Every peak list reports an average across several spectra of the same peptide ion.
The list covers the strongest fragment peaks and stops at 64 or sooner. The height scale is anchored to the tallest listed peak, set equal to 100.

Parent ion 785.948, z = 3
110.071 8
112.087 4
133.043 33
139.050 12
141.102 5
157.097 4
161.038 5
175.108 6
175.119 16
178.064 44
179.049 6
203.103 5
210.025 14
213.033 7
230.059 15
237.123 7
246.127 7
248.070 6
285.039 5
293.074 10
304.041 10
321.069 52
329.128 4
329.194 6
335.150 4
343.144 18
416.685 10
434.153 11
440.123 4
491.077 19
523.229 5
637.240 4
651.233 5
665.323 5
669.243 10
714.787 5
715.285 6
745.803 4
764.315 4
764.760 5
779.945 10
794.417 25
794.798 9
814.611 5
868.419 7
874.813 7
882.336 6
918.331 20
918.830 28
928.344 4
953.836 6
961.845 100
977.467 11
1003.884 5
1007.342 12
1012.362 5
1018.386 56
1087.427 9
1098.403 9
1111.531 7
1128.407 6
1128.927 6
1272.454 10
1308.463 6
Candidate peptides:
1. C(cam)C(cam)ISSC(cam)C(cam)RPSC(cam)C(cam)VSSC(cam)C(cam)R, probability 99%
Modifications: carbamidomethylation on C1, carbamidomethylation on C2, carbamidomethylation on C6, carbamidomethylation on C7, carbamidomethylation on C11, carbamidomethylation on C12, carbamidomethylation on C16 and carbamidomethylation on C17; Backbone bonds with an ion: 11 of 17; Order not shown by the fragments: P9-C11, C12-V13, S14-C16
Assignments: immonium R-NH3 = 112.087 | a1 = 133.043 | y1 = 175.119 | internal-SC(cam)-H2O = 230.059 | internal-SC(cam) = 248.070 | a2 = 293.074 | b2 = 321.069 | y2 = 335.150 | b3 = 434.153 | y5-H2O = 651.233 | y5 = 669.243 | y11²⁺ = 714.787 | y11²⁺+i = 715.285 | parent-H2O³⁺ = 779.945 | y13²⁺ = 874.813 | y14²⁺ = 918.331 | y14²⁺+i = 918.830 | y7 = 928.344 | y15²⁺ = 961.845 | y16²⁺ = 1018.386 | y17²⁺ = 1098.403 | y10 = 1272.454

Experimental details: Sample source (organism): Homo sapiens. Ion dissociation was performed by HCD.